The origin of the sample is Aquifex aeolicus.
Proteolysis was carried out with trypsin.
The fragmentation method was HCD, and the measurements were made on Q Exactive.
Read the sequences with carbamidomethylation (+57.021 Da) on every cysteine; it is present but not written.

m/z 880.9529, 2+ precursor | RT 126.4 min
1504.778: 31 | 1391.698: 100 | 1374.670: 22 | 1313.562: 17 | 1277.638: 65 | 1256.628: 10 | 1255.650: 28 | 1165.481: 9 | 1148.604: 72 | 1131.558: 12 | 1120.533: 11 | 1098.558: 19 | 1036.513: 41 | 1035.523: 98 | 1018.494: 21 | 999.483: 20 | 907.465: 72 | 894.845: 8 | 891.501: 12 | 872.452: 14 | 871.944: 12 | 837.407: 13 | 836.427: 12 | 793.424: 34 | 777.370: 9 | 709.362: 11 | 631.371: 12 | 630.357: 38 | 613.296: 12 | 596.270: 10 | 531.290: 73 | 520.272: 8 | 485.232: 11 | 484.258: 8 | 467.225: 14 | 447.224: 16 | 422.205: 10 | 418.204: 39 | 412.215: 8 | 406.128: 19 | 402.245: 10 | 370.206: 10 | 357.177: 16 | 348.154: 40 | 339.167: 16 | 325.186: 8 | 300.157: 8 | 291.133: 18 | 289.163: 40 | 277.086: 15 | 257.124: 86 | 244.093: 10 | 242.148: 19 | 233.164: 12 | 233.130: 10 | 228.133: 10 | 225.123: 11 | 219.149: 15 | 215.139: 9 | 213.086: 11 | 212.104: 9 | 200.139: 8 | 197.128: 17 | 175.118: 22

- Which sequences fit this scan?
  1. GAQLNELQNYVLENR: 99%

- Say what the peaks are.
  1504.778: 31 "y12" | 1391.698: 100 "y11" | 1374.670: 22 "y11-NH3" | 1313.562: 17 "unknown" | 1277.638: 65 "y10" | 1256.628: 10 "unknown" | 1255.650: 28 "unknown" | 1165.481: 9 "unknown" | 1148.604: 72 "y9" | 1131.558: 12 "b10" | 1120.533: 11 "unknown" | 1098.558: 19 "unknown" | 1036.513: 41 "unknown" | 1035.523: 98 "y8" | 1018.494: 21 "y8-NH3" | 999.483: 20 "unknown" | 907.465: 72 "y7" | 894.845: 8 "unknown" | 891.501: 12 "unknown" | 872.452: 14 "p-H2O++ isotope" | 871.944: 12 "p-H2O++" | 837.407: 13 "b8-NH3" | 836.427: 12 "b8-H2O" | 793.424: 34 "y6" | 777.370: 9 "unknown" | 709.362: 11 "b7-NH3" | 631.371: 12 "unknown" | 630.357: 38 "y5" | 613.296: 12 "b6" | 596.270: 10 "b6-NH3" | 531.290: 73 "y4" | 520.272: 8 "unknown" | 485.232: 11 "unknown" | 484.258: 8 "b5" | 467.225: 14 "b5-NH3" | 447.224: 16 "unknown" | 422.205: 10 "unknown" | 418.204: 39 "y3" | 412.215: 8 "unknown" | 406.128: 19 "unknown" | 402.245: 10 "unknown" | 370.206: 10 "b4" | 357.177: 16 "LNE internal" | 348.154: 40 "unknown" | 339.167: 16 "LNE-H2O internal" | 325.186: 8 "unknown" | 300.157: 8 "unknown" | 291.133: 18 "unknown" | 289.163: 40 "y2" | 277.086: 15 "unknown" | 257.124: 86 "b3" | 244.093: 10 "NE internal" | 242.148: 19 "QL internal" | 233.164: 12 "unknown" | 233.130: 10 "unknown" | 228.133: 10 "LN internal" | 225.123: 11 "unknown" | 219.149: 15 "unknown" | 215.139: 9 "unknown" | 213.086: 11 "unknown" | 212.104: 9 "unknown" | 200.139: 8 "LN-CO internal" | 197.128: 17 "unknown" | 175.118: 22 "y1"

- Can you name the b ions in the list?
  b3, b4, b5, b6 and b10.